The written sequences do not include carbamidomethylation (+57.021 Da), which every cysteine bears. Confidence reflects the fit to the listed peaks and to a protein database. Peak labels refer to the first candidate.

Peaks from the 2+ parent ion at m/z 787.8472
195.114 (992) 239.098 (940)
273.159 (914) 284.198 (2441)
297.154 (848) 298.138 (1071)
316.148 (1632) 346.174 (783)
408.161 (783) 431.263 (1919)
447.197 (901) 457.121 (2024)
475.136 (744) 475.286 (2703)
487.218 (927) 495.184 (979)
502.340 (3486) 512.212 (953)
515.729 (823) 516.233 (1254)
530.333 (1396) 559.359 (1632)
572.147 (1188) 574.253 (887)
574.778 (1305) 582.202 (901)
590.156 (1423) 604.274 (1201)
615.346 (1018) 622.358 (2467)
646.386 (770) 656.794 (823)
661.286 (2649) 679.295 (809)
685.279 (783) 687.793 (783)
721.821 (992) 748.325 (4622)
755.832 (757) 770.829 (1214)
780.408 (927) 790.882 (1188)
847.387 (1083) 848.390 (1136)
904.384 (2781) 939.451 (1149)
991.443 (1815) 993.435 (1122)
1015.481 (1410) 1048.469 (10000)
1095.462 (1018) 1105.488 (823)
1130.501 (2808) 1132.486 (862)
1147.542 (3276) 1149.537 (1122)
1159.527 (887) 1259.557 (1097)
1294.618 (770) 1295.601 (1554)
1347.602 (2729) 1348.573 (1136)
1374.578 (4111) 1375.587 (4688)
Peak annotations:
298.138	b3-H2O
316.148	b3
475.286	y4
622.358	y5
687.793	y11^2+
1015.481	y8
1130.501	y9
1259.557	y10
1374.578	y11
1375.587	y11 13C
Suggested sequence: SIDEDDDYFNLTK
ID confidence: 99%
Chemical formula: C68H99N15O28 | Monoisotopic mass: 1573.6784 Da | Share of listed intensity explained: 22% | Bond coverage: 6 of 12 | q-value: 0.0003

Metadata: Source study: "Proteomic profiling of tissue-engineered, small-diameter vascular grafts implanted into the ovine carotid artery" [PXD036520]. Species of origin: Ovis aries. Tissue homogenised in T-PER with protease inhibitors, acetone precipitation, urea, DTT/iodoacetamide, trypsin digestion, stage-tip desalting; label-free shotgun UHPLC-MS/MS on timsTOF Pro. Protein digestion was performed with trypsin. These spectra were measured on timsTOF Pro.